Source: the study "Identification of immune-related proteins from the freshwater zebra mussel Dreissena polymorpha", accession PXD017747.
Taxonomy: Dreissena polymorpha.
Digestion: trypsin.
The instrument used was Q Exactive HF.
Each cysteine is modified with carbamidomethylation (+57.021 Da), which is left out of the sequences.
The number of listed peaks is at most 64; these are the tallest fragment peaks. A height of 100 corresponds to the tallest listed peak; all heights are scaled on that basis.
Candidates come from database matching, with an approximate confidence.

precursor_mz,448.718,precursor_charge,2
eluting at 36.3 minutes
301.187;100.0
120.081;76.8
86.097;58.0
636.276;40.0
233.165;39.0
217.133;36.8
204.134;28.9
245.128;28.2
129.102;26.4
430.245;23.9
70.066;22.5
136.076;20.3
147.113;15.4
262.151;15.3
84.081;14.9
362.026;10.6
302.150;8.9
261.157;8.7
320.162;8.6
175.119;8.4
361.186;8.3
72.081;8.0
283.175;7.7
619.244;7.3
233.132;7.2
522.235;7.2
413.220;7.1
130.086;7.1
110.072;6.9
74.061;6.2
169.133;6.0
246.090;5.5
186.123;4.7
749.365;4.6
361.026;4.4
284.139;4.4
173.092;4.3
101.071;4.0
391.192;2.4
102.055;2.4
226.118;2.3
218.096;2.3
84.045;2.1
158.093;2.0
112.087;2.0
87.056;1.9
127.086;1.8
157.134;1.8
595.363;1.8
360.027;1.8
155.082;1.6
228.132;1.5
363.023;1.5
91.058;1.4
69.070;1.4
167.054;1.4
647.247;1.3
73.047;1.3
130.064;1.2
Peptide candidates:
#1 FINMESR (0.98)
PTMs: none
Formula: C38H61N11O12S
Matched intensity: 43%
Bonds covered: 6 of 6
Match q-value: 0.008
Protein: Fibrinogen C-terminal domain-containing protein (DPMN_184635, A0A9D4DJI0)
Residues: 144-150
Precursor neutral mass: 895.421 Da
Fragment matches:
- immonium E-H2O, 84.045
- immonium L/I, 86.097
- immonium N, 87.056
- immonium E, 102.055
- immonium R-NH3, 112.087
- immonium F, 120.081
- y1-NH3, 158.093
- y1, 175.119
- int. NM-CO, 218.096
- int. IN, 228.132
- a2, 233.165
- y2-NH3, 245.128
- int. NM, 246.090
- b2, 261.157
- y2, 262.151
- y3, 391.192
- y4, 522.235
- y5-NH3, 619.244
- y5, 636.276
- y6, 749.365